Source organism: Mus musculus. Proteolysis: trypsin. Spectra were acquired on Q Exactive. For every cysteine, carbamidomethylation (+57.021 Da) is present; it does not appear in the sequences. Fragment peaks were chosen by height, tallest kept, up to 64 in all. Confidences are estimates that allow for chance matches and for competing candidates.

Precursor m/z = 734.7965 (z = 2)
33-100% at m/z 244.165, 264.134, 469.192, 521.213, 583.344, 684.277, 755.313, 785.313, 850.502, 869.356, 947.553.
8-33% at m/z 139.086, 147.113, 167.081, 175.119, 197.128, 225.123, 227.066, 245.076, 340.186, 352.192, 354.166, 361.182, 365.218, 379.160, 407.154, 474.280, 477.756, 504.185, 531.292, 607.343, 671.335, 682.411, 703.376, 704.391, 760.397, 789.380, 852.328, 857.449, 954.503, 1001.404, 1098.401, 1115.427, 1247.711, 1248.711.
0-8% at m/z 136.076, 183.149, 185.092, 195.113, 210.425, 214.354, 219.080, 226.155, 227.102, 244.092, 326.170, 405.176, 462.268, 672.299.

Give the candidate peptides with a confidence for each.
- (-17.03)-QLEDMNAYCGER (confidence 99%)

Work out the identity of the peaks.
175.119 (y1); 361.182 (y3); 521.213 (y4); 684.277 (y5); 755.313 (y6); 869.356 (y7); 1115.427 (y9); 225.123 (b2); 354.166 (b3); 469.192 (b4); 785.313 (b7); 504.185 (y4-NH3); 852.328 (y7-NH3); 1098.401 (y9-NH3); 197.128 (a2); 326.170 (a3); 227.066 (internal ED-H2O); 245.076 (internal ED); 136.076 (Imm-Y)

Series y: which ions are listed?
y1, y3, y4, y5, y6, y7 and y9.

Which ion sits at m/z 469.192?
The peak at m/z 469.192 is b4: the first 4 residues (QLED), charge 1+.

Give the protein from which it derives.
Myosin-binding protein C, slow-type (Mybpc1, A0A571BEN1), residues 334 to 345.